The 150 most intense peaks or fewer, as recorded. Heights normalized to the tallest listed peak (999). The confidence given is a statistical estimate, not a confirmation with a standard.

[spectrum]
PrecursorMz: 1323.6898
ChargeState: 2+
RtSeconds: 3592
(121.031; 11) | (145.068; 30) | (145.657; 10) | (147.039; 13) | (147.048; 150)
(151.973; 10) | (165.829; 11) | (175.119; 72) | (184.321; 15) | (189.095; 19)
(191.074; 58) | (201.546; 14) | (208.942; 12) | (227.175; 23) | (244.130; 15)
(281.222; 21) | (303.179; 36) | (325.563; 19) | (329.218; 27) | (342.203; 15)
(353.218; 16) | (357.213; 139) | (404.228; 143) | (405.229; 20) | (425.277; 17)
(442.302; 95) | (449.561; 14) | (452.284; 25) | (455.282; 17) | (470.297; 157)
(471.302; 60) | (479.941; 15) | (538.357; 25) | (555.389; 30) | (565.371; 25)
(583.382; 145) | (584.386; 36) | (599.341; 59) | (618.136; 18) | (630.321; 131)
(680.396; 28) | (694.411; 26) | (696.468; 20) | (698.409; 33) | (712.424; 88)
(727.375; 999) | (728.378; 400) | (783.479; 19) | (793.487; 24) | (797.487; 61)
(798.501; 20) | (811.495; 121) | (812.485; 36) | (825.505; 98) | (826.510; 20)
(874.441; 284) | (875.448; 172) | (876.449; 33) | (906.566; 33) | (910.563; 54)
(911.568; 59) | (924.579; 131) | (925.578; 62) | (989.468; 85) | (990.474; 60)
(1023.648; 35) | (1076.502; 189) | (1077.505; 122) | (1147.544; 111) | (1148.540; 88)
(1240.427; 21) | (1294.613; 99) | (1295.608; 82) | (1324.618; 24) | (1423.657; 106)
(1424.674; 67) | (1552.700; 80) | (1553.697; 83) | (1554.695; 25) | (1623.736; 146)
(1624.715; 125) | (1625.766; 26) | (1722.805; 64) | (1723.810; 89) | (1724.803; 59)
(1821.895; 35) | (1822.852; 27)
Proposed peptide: ILSGVILEVVAEEFASDFPPETQR
ID confidence: 99%
Mods: none | Calculated monoisotopic mass: 2645.3588 Da | Precursor error: +2.3 ppm | Matched intensity: 78% | From protein: Cytoglobin (CYGB, Q8WWM9) | Location: 126-149 | Organism: Homo sapiens | Measured neutral mass: 2645.365 Da
Ion assignments:
175.119: y1
227.175: b2
244.130: SGV internal
303.179: y2
342.203: LEV internal
353.218: b4-18
357.213: LSGV internal
404.228: y3
405.229: y3 M+1
442.302: a5
452.284: b5-18
470.297: b5
471.302: b5 M+1
555.389: a6
565.371: b6-18
583.382: b6
584.386: b6 M+1
630.321: y5
696.468: b7
727.375: y6
728.378: y6 M+1
825.505: b8
826.510: b8 M+1
874.441: y7
875.448: y7 M+1
876.449: y7 M+2
906.566: b9-18
924.579: b9
925.578: b9 M+1
989.468: y8
990.474: y8 M+1
1023.648: b10
1076.502: y9
1077.505: y9 M+1
1147.544: y10
1148.540: y10 M+1
1294.613: y11
1295.608: y11 M+1
1423.657: y12
1552.700: y13
1553.697: y13 M+1
1554.695: y13 M+2
1623.736: y14
1722.805: y15
1723.810: y15 M+1
1724.803: y15 M+2
1821.895: y16

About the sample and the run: The sample analysed here came from Homo sapiens. The digesting enzyme was trypsin. MS/MS fragmentation: HCD.